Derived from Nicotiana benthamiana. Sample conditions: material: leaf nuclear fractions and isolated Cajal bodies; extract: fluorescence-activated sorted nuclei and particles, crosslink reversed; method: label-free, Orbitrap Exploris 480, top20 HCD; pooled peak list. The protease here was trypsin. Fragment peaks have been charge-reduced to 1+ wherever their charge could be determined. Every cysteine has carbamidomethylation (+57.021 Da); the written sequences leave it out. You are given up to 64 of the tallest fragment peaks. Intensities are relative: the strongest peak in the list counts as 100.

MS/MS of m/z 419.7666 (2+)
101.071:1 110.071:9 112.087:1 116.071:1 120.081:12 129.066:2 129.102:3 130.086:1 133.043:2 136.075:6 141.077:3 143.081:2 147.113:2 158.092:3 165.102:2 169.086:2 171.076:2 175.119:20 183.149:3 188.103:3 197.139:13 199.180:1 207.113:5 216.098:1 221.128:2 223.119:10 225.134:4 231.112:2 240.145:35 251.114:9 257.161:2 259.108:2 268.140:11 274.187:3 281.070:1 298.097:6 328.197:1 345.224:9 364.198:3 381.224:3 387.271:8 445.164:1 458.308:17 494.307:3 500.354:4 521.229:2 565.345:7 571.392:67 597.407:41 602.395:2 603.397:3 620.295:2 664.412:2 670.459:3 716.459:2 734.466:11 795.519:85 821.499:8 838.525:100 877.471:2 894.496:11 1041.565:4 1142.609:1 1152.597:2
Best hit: (+26)-RTPIAVR
Assignment confidence: 15%
Competing matches: (+26)-RTPLAVR 15%; something unlisted 70%
Leucine and isoleucine cannot be told apart here.
Observed mass: 837.519 Da
Fragment annotation, taking the likeliest candidate: Imm-R-NH3 112.087, y1-NH3 158.092, y1 175.119, y2-NH3 257.161, y2 274.187, y3-NH3 328.197, y3 345.224, b3-NH3 364.198, b3 381.224, y4 458.308, b4 494.307, b5 565.345, b6 664.412, precursor 838.525